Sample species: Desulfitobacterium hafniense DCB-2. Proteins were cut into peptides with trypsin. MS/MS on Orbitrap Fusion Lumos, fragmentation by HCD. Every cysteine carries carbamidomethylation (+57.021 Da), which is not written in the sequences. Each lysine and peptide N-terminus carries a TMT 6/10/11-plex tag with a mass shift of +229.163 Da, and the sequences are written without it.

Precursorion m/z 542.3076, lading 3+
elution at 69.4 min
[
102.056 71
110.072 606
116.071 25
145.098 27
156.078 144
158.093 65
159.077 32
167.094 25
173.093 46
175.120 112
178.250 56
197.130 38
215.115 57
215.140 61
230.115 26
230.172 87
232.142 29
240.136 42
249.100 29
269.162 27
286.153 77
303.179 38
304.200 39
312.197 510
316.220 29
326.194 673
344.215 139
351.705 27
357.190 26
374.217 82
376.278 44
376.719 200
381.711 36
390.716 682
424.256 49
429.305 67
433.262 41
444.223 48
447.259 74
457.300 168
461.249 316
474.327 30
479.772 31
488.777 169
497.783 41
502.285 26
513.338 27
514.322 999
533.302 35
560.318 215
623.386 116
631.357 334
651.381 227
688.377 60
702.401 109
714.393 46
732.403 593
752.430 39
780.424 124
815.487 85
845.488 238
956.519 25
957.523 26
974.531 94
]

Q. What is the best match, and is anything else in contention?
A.
  NLGHEITAVSAAGR 99%

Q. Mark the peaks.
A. 102.056: imm E; 110.072: imm H; 145.098: int TA-CO; 158.093: y1-NH3; 159.077: int SA; 173.093: int TA; 175.120: y1; 197.130: int IT-H2O; 215.115: y2-NH3; 215.140: int IT; 230.115: int SAA; 230.172: whole tag; 232.142: y2; 286.153: y3-NH3; 303.179: y3; 316.220: a1; 326.194: b4²⁺; 344.215: b1; 357.190: y4-NH3; 374.217: y4; 381.711: b5-H2O²⁺; 390.716: b5²⁺; 429.305: a2; 444.223: y5-NH3; 447.259: b6²⁺; 457.300: b2; 461.249: y5; 488.777: b7-H2O²⁺; 497.783: b7²⁺; 514.322: b3; 533.302: b8²⁺; 560.318: y6; 623.386: a4; 631.357: y7; 651.381: b4; 688.377: b12-H2O²⁺; 714.393: y8-H2O; 732.403: y8; 752.430: a5; 780.424: b5; 845.488: y9; 956.519: y10-H2O; 957.523: y10-H2O 13C; 974.531: y10

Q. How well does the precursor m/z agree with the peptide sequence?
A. The mass error is +7.0 ppm, as the calculated m/z is 542.3038.

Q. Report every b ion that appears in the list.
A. b1, b2, b3, b4, b5, b6, b7 and b8.

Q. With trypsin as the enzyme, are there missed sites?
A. Missed cleavages: none.